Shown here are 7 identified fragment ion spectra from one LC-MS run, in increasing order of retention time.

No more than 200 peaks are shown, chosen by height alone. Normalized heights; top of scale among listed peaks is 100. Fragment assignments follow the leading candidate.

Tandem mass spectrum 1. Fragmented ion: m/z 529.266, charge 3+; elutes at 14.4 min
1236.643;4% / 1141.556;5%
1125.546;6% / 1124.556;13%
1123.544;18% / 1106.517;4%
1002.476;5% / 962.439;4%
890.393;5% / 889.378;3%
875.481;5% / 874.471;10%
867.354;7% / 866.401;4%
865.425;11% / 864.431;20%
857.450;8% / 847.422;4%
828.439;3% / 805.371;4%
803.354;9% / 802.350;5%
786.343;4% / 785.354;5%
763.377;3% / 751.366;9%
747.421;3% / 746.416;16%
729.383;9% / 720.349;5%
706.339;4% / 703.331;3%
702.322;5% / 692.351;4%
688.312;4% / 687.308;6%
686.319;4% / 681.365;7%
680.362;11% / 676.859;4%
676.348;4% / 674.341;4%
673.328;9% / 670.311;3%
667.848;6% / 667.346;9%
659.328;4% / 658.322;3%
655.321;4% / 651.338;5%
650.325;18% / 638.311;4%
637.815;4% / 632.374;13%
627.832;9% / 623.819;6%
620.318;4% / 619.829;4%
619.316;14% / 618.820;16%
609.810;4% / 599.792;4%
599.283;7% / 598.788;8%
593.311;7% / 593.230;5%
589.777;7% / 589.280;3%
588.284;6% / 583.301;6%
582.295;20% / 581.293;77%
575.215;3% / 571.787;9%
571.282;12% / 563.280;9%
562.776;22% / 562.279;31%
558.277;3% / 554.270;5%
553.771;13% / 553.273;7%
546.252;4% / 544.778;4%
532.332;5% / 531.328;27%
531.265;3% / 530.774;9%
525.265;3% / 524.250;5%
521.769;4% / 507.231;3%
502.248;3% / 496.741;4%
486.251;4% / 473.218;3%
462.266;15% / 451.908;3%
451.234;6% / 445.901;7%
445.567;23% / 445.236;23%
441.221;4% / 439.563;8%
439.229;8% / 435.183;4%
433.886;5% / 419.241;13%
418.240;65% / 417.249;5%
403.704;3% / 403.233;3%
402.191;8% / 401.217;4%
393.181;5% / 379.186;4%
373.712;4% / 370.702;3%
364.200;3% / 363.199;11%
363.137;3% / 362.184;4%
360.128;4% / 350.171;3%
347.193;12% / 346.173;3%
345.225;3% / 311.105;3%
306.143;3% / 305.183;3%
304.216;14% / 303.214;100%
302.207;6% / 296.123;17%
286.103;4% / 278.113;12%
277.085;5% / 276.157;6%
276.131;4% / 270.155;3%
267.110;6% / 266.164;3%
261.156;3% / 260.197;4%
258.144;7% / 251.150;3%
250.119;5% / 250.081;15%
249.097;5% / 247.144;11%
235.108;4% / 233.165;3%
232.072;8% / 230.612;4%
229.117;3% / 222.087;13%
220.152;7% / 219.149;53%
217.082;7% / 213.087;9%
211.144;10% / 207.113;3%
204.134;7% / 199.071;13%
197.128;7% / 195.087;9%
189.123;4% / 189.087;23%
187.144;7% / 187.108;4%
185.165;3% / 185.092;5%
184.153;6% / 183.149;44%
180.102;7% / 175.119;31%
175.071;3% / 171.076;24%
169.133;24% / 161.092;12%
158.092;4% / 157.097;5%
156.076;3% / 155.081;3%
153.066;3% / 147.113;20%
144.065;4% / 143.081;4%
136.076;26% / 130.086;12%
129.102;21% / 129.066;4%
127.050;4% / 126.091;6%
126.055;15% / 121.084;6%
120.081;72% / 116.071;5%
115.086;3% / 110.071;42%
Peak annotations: 110.071 immonium H; 120.081 immonium F; 121.084 immonium F isotope; 129.066 b2; 158.092 y1-NH3; 175.119 y1; 276.131 b3; 346.173 y3-NH3; 363.199 y3; 364.200 y3 isotope; 445.236 y4-NH3; 462.266 y4; 496.741 b10 2+; 589.777 y11-H2O 2+; 593.311 y5; 598.788 y11 2+; 650.325 y6; 655.321 y12 2+; 720.349 b7; 751.366 y7; 847.422 y8-H2O; 1002.476 y9
Likeliest peptide: GAFLHGHNTGMVTSR via the M+1 peak (85%); or none of these (15%)

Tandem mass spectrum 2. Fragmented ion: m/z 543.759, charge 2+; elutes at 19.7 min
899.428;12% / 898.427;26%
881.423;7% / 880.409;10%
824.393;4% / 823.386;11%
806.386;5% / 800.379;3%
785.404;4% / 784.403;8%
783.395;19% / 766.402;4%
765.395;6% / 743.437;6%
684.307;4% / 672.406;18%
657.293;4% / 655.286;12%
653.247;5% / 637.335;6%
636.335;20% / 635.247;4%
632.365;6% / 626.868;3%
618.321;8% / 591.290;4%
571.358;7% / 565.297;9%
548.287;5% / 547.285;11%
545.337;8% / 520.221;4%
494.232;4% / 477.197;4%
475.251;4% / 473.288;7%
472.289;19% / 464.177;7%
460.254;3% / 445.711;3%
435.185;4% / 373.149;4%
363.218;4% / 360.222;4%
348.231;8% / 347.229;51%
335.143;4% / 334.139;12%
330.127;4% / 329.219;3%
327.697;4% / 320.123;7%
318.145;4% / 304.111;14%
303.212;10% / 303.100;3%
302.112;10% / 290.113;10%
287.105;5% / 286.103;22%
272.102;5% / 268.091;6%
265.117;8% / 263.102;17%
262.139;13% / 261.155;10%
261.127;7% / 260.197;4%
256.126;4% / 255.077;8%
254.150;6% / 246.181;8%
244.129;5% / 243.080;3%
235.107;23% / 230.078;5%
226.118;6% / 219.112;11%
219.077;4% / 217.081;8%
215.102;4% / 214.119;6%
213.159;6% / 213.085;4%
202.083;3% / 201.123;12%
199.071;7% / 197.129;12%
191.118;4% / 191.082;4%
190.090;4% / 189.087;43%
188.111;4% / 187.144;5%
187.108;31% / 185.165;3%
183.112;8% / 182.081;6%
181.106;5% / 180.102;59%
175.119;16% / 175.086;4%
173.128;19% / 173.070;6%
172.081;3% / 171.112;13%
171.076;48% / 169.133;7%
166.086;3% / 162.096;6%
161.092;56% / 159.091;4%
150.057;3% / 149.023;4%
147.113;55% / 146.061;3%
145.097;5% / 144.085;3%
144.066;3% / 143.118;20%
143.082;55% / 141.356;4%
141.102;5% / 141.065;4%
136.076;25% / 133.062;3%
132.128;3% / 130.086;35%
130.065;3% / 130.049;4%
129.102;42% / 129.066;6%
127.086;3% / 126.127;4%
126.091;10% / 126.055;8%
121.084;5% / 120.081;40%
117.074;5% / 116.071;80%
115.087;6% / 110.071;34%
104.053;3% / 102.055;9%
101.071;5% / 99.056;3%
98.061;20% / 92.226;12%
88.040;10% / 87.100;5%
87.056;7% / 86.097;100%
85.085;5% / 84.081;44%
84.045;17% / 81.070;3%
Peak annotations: 84.081 immonium K-NH3; 85.085 immonium K-NH3 isotope; 88.040 immonium D; 120.081 immonium F; 121.084 immonium F isotope; 129.102 y1-H2O; 130.086 y1-NH3; 147.113 y1; 159.091 immonium W; 161.092 a2; 162.096 a2 isotope; 171.076 b2-H2O; 172.081 b2-H2O isotope; 189.087 b2; 190.090 b2 isotope; 246.181 y2; 286.103 b3-H2O; 287.105 b3-H2O isotope; 304.111 b3; 329.219 y3-H2O; 334.139 int(DFA); 335.143 int(DFA) isotope; 347.229 y3; 348.231 y3 isotope; 435.185 int(TDFA); 547.285 y4-H2O; 548.287 y4-H2O isotope; 565.297 y4; 618.321 y5-H2O; 636.335 y5; 637.335 y5 isotope; 765.395 y6-H2O; 766.402 y6-H2O isotope; 783.395 y6; 784.403 y6 isotope; 785.404 y6 2nd isotope; 880.409 y7-H2O; 898.427 y7; 899.428 y7 isotope
Likeliest peptide: STDFAW[Dioxidation]TVK (90%)

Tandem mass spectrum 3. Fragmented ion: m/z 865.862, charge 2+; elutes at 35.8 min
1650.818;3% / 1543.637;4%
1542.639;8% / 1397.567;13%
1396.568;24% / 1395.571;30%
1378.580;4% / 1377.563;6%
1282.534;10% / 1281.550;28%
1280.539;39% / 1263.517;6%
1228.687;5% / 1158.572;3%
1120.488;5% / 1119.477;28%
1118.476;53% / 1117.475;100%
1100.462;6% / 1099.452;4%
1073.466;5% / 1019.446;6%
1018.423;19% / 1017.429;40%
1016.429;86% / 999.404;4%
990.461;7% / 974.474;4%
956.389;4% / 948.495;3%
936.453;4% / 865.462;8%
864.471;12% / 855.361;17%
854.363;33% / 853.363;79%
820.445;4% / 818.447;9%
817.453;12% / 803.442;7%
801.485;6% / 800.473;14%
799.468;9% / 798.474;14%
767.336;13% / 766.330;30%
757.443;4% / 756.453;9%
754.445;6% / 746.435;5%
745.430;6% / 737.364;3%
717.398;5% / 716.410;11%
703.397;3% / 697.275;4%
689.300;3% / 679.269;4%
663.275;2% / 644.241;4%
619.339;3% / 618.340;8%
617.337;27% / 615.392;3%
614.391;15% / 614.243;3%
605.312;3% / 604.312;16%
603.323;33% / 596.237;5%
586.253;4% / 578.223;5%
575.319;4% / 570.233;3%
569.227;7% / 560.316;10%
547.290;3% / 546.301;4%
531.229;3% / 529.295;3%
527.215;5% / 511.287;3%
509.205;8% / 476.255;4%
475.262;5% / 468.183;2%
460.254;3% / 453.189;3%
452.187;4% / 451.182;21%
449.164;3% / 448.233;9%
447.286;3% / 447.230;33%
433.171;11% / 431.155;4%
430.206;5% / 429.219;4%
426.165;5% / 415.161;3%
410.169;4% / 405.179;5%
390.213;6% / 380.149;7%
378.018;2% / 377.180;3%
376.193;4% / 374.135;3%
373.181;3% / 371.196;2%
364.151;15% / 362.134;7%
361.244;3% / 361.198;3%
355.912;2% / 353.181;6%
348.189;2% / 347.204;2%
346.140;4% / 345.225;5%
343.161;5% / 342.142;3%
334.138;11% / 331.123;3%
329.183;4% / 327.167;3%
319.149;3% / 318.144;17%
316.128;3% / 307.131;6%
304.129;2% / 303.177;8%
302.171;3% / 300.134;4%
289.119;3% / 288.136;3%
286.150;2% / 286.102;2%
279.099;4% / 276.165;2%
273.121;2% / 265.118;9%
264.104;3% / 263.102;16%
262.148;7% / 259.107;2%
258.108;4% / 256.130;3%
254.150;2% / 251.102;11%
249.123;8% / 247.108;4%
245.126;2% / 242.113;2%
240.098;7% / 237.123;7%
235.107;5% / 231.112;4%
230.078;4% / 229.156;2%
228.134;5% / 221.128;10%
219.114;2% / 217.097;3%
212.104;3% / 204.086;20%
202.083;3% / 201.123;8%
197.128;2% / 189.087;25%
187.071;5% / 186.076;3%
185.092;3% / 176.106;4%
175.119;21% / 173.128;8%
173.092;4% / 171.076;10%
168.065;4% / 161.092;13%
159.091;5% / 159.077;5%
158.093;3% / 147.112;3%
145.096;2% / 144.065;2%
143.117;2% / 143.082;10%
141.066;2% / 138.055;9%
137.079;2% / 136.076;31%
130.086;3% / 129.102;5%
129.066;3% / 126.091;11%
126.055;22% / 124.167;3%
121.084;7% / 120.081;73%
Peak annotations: 120.081 immonium F; 121.084 immonium F isotope; 129.066 int(GA); 136.076 immonium Y; 137.079 immonium Y isotope; 158.093 y1-NH3; 161.092 a2; 171.076 b2-H2O; 175.119 y1; 189.087 b2; 202.083 int(GSG); 221.128 int(TF-CO); 228.134 int(GIG); 231.112 int(TF-H2O); 235.107 int(FD-CO); 237.123 int(YT-CO); 247.108 int(YT-H2O); 249.123 int(TF); 251.102 int(YS); 263.102 int(FD); 264.104 int(FD) isotope; 265.118 int(YT); 273.121 int(GSGA); 279.099 int(DY); 286.150 y3-NH3; 303.177 y3; 318.144 b3-H2O; 319.149 b3-H2O isotope; 346.140 int(TFD-H2O); 364.151 int(TFD); 373.181 y4-NH3; 390.213 y4; 426.165 int(FDY); 429.219 y5-H2O; 430.206 y5-NH3; 433.171 b4-H2O; 447.230 y5; 448.233 y5 isotope; 451.182 b4; 452.187 b4 isotope; 527.215 int(TFDY); 560.316 y6; 586.253 a5; 596.237 b5-H2O; 614.243 b5; 617.337 y7; 618.340 y7 isotope; 619.339 y7 2nd isotope; 697.275 b6-H2O; 766.330 y8; 767.336 y8 isotope; 853.363 y9; 854.363 y9 isotope; 855.361 y9 2nd isotope; 999.404 y10-NH3; 1016.429 y10; 1017.429 y10 isotope; 1117.475 y11; 1118.476 y11 isotope; 1119.477 y11 2nd isotope; 1120.488 y11 3rd isotope; 1263.517 y12-NH3; 1280.539 y12; 1281.550 y12 isotope; 1377.563 y13-H2O; 1395.571 y13; 1396.568 y13 isotope; 1397.567 y13 2nd isotope; 1542.639 y14; 1543.637 y14 isotope
Likeliest peptide: STFDYTYSC[+45.9877]GIGSGAR (90%)

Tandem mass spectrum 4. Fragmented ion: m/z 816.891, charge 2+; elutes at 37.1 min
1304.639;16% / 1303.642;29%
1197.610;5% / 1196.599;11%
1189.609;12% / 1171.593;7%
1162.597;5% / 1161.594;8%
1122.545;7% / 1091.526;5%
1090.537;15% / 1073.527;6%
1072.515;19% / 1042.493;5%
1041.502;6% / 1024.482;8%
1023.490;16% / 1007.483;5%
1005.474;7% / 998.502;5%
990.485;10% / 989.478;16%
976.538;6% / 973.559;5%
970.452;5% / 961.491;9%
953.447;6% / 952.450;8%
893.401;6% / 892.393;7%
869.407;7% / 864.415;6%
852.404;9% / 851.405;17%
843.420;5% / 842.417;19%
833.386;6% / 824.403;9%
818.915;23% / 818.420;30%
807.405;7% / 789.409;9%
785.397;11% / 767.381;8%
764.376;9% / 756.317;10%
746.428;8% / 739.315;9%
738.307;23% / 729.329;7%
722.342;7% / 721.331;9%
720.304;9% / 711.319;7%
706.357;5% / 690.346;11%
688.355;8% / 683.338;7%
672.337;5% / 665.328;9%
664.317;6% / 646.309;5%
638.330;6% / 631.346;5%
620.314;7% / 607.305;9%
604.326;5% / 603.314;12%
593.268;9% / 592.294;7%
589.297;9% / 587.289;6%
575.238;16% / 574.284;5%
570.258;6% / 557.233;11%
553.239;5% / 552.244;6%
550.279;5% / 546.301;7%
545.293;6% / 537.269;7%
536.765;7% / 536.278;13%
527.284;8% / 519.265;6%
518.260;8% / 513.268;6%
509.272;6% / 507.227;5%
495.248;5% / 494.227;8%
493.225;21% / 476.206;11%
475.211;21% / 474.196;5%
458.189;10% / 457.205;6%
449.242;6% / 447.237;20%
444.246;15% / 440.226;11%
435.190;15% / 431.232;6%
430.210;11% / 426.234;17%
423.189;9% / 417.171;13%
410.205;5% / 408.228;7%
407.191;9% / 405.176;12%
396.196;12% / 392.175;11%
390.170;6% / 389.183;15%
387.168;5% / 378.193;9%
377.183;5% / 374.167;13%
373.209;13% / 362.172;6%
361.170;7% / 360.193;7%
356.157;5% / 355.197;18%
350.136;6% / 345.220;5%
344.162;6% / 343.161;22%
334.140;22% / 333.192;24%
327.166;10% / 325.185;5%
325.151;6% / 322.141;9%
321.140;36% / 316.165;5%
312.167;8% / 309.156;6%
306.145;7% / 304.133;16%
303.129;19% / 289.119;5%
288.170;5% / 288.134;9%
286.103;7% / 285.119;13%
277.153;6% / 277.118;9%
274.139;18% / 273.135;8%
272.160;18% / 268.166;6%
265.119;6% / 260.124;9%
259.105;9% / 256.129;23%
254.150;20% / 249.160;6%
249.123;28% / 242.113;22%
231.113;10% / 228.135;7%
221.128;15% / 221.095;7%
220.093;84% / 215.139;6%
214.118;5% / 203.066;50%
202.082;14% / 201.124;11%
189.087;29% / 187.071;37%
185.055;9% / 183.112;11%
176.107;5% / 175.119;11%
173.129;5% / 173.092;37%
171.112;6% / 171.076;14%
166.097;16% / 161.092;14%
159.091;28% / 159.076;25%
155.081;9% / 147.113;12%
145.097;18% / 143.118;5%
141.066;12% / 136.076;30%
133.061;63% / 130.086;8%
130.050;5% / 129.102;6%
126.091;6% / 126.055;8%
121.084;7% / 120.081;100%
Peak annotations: 120.081 immonium F; 121.084 immonium F isotope; 133.061 y1; 136.076 immonium Y; 143.118 int(AV-CO); 145.097 int(TA-CO); 155.081 int(TA-H2O); 159.076 a2; 161.092 int(TS-CO); 171.076 int(TS-H2O); 171.112 int(AV); 173.092 int(TA); 173.129 int(VT-CO); 183.112 int(VT-H2O); 187.071 b2; 189.087 int(TS); 201.124 int(VT); 202.082 y2-H2O; 203.066 y2-NH3; 215.139 int(IT); 220.093 y2; 221.095 y2 isotope; 221.128 int(FT-CO); 231.113 int(FT-H2O); 242.113 int(TGT-H2O); 249.123 int(FT); 249.160 int(YI-CO); 254.150 int(TAV-H2O); 256.129 int(TAT-H2O); 260.124 int(TGT); 265.119 int(TY); 272.160 int(TAV); 274.139 int(TAT); 277.118 int(EF); 277.153 int(YI); 303.129 y3-H2O; 306.145 a3; 321.140 y3; 322.141 int(GTY); 334.140 b3; 361.170 int(TATS); 373.209 int(TAVT); 374.167 y4-H2O; 392.175 y4; 407.191 a4; 417.171 b4-H2O; 423.189 int(TGTY); 435.190 b4; 449.242 int(YITA); 474.196 b5-H2O; 475.211 y5-H2O; 493.225 y5; 494.227 y5 isotope; 574.284 y6-H2O; 575.238 b6-H2O; 592.294 y6; 646.309 y7-NH3; 738.307 b7-H2O; 739.315 b7-H2O isotope; 756.317 b7; 764.376 y8; 869.407 b8; 952.450 b9-H2O; 953.447 b9-H2O isotope; 970.452 b9; 1023.490 b10-H2O; 1041.502 b10; 1122.545 b11-H2O
Likeliest peptide: GEFTGTYITAVTATSN (99%)

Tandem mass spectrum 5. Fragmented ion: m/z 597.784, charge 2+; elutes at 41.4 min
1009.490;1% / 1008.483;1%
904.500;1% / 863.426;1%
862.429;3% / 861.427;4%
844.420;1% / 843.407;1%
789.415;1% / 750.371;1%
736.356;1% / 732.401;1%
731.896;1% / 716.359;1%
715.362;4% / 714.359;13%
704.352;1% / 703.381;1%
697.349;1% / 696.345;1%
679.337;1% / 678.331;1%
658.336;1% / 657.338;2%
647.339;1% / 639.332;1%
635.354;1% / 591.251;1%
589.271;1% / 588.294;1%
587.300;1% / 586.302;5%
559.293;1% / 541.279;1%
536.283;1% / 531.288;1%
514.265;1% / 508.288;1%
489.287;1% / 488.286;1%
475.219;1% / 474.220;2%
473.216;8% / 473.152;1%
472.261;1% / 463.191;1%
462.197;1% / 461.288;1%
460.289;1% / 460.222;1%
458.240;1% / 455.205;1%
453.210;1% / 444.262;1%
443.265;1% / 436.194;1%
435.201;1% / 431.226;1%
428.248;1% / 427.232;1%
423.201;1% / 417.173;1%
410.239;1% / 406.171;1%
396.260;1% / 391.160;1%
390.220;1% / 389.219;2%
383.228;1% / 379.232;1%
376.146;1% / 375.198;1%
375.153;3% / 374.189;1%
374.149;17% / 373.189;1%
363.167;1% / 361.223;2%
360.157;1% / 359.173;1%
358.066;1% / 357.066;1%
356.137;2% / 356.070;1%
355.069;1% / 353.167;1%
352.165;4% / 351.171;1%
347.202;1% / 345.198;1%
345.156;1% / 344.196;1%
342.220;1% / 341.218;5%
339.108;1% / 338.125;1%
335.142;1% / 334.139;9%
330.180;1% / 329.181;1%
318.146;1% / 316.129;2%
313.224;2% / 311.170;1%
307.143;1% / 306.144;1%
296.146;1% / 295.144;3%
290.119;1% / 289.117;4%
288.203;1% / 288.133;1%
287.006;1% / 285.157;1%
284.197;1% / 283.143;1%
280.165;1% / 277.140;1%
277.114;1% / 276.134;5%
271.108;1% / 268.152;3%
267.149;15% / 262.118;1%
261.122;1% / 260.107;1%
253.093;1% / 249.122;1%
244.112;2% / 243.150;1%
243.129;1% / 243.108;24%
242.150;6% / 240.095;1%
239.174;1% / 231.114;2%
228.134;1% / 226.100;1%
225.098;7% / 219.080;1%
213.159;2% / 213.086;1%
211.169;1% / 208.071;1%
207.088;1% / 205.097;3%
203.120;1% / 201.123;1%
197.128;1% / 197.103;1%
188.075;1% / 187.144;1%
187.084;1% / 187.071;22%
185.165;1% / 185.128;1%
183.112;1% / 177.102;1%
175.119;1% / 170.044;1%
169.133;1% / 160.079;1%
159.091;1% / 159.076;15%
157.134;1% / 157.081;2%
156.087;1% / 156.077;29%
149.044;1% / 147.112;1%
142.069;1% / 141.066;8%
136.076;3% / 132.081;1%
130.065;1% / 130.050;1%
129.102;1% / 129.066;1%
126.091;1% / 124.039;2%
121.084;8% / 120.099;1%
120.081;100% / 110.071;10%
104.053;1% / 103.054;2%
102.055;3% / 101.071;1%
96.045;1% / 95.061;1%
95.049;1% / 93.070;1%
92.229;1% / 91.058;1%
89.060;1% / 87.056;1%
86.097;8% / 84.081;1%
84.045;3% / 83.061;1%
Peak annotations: 84.045 immonium E-H2O; 86.097 immonium L/I; 101.071 int(GA-CO); 102.055 immonium E; 104.053 immonium M; 110.071 immonium H; 120.081 immonium F; 121.084 immonium F isotope; 129.066 int(GA); 156.077 y1; 157.081 y1 isotope; 157.134 int(AL-CO); 159.076 a2; 160.079 a2 isotope; 177.102 int(FG-CO); 185.128 int(AL); 185.165 int(LV-CO); 187.071 b2; 188.075 b2 isotope; 203.120 int(VM-CO); 205.097 int(FG); 213.159 int(LV); 219.080 int(MS); 225.098 y2-H2O; 226.100 y2-H2O isotope; 231.114 int(VM); 242.150 int(GAL); 243.108 y2; 243.150 int(GAL) isotope; 244.112 y2 isotope; 267.149 int(FF-CO); 268.152 int(FF-CO) isotope; 276.134 int(FGA); 284.197 int(ALV); 295.144 int(FF); 296.146 int(FF) isotope; 306.144 a3; 316.129 b3-H2O; 318.146 int(VMS); 334.139 b3; 335.142 b3 isotope; 341.218 int(GALV); 342.220 int(GALV) isotope; 352.165 int(FFG); 353.167 int(FFG) isotope; 356.137 y3-H2O; 374.149 y3; 375.153 y3 isotope; 389.219 int(FGAL); 390.220 int(FGAL) isotope; 423.201 int(FFGA); 455.205 y4-H2O; 473.216 y4; 474.220 y4 isotope; 475.219 y4 2nd isotope; 586.302 y5; 587.300 y5 isotope; 589.271 precursor-NH3 2+; 591.251 b6-H2O; 639.332 y6-H2O; 657.338 y6; 658.336 y6 isotope; 696.345 y7-H2O; 697.349 y7-H2O isotope; 714.359 y7; 715.362 y7 isotope; 716.359 y7 2nd isotope; 861.427 y8; 862.429 y8 isotope; 863.426 y8 2nd isotope
Likeliest peptide: GEFFGALVMSH (99%)

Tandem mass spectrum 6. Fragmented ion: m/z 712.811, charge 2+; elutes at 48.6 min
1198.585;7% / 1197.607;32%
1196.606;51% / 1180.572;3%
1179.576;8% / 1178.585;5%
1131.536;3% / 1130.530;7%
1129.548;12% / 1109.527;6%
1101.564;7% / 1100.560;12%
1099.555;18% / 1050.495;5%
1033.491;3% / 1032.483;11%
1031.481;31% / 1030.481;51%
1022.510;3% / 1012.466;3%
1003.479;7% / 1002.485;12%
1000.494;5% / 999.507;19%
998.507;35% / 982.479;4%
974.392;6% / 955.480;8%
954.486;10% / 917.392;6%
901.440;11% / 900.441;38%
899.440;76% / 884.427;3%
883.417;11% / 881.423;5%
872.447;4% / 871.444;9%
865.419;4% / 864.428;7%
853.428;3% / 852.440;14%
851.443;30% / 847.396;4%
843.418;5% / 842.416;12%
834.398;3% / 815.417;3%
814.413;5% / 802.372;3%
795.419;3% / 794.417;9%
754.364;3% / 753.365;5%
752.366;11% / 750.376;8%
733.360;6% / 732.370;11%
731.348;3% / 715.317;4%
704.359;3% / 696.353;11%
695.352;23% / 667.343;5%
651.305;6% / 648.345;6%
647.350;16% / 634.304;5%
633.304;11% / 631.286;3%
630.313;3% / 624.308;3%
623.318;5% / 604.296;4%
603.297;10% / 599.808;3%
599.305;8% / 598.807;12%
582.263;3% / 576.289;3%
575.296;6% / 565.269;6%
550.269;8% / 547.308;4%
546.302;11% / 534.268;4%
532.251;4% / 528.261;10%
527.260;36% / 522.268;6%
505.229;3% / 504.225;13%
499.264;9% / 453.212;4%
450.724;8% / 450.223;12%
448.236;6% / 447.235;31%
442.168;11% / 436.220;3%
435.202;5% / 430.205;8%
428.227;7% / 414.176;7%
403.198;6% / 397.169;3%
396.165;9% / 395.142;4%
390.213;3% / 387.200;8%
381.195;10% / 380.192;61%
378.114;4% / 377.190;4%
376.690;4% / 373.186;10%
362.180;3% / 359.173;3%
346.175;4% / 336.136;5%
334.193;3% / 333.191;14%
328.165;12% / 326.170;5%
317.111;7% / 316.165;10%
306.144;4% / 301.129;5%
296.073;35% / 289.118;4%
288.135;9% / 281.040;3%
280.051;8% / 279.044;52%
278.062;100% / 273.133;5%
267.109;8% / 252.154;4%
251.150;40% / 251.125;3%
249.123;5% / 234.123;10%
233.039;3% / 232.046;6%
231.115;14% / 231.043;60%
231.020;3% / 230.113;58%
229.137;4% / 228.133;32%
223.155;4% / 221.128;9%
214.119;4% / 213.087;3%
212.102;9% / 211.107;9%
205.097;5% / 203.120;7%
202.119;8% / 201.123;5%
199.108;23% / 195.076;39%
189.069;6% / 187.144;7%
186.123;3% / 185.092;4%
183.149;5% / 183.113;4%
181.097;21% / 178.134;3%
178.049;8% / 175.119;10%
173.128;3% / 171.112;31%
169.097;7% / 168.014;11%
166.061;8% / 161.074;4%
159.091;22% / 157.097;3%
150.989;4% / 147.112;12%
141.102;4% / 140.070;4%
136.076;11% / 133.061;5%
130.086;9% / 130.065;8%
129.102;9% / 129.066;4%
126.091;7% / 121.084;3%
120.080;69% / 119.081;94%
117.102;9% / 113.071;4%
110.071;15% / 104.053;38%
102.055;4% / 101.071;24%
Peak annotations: 101.071 immonium Q; 102.055 immonium E; 104.053 immonium M; 110.071 immonium H; 120.080 immonium F; 121.084 immonium F isotope; 168.014 y1; 223.155 a2; 251.150 b2; 252.154 b2 isotope; 278.062 y2-H2O; 279.044 y2-NH3; 280.051 y2-NH3 isotope; 288.135 int(GMV); 296.073 y2; 316.165 int(FPA); 336.136 int(FGM); 359.173 int(MVQ); 362.180 b3-H2O; 373.186 int(PAFG); 378.114 y3-NH3; 380.192 b3; 381.195 b3 isotope; 395.142 y3; 396.165 int(HEF-H2O); 397.169 int(HEF-H2O) isotope; 414.176 int(HEF); 435.202 int(FGMV); 450.223 b8 2+; 450.724 b8 2+ isotope; 499.264 a4; 504.225 int(PAFGM); 505.229 int(PAFGM) isotope; 527.260 b4; 528.261 b4 isotope; 603.297 int(PAFGMV); 604.296 int(PAFGMV) isotope; 624.308 b5; 695.352 b6; 696.353 b6 isotope; 842.416 b7; 843.418 b7 isotope; 871.444 a8; 872.447 a8 isotope; 881.423 b8-H2O; 899.440 b8; 900.441 b8 isotope; 901.440 b8 2nd isotope; 1002.485 a9; 1012.466 b9-H2O; 1030.481 b9; 1031.481 b9 isotope; 1032.483 b9 2nd isotope; 1033.491 b9 3rd isotope; 1129.548 b10
Likeliest peptide: LHEFPAFGMVQC[+45.9877] (90%)

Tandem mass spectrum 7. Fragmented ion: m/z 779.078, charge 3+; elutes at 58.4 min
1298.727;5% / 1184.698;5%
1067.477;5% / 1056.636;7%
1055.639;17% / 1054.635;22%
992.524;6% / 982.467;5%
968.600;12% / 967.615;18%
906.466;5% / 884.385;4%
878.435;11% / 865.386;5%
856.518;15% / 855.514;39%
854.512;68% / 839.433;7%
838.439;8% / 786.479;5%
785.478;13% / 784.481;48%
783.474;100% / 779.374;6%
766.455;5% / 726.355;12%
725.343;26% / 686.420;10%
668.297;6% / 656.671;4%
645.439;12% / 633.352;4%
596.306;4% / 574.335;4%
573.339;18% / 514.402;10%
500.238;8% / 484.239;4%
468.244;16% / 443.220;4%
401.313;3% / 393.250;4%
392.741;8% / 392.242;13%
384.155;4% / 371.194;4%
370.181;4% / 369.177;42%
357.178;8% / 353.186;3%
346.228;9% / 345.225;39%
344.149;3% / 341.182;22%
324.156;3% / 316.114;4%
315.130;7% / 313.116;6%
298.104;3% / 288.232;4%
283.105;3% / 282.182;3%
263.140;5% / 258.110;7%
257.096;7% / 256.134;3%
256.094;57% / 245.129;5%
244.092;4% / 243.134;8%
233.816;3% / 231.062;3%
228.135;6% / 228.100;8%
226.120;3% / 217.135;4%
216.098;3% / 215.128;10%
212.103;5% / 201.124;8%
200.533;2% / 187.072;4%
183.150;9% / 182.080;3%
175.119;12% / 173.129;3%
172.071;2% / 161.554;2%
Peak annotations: 173.129 int(SI-CO); 175.119 y1; 187.072 int(AD); 201.124 int(SI); 216.098 int(QS); 228.100 a2; 228.135 int(VQ); 243.134 int(EL); 244.092 int(DQ); 256.094 b2; 257.096 b2 isotope; 258.110 int(QE); 282.182 int(IAP); 298.104 int(EAD-H2O); 315.130 int(ADQ); 316.114 int(EAD); 341.182 a3; 345.225 y3; 346.228 y3 isotope; 353.186 int(QEL-H2O); 357.178 int(VQE); 369.177 b3; 370.181 b3 isotope; 371.194 int(QEL); 392.242 y7 2+; 392.741 y7 2+ isotope; 443.220 y4-NH3; 468.244 b4; 500.238 int(QELE); 573.339 y5; 596.306 b5; 686.420 y6; 725.343 b6; 766.455 y7-NH3; 783.474 y7; 784.481 y7 isotope; 785.478 y7 2nd isotope; 786.479 y7 3rd isotope; 838.439 b7; 854.512 y8; 855.514 y8 isotope; 856.518 y8 2nd isotope; 1054.635 y10; 1055.639 y10 isotope; 1056.636 y10 2nd isotope
Likeliest peptide: [Delta:H(2)C(2)]-NDIVQELEADQSIAPIIDGIR (90%)

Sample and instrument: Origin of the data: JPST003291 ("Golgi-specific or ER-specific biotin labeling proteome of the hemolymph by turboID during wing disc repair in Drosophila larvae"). Sample: Drosophila melanogaster. Recorded for this sample: material: larval hemolymph; genotype: fat body Mgat2-V5-TurboID (Golgi-targeted); treatment: wing disc ablation. Proteins were cut into peptides with trypsin. Fragmentation by HCD; spectra measured on Q Exactive.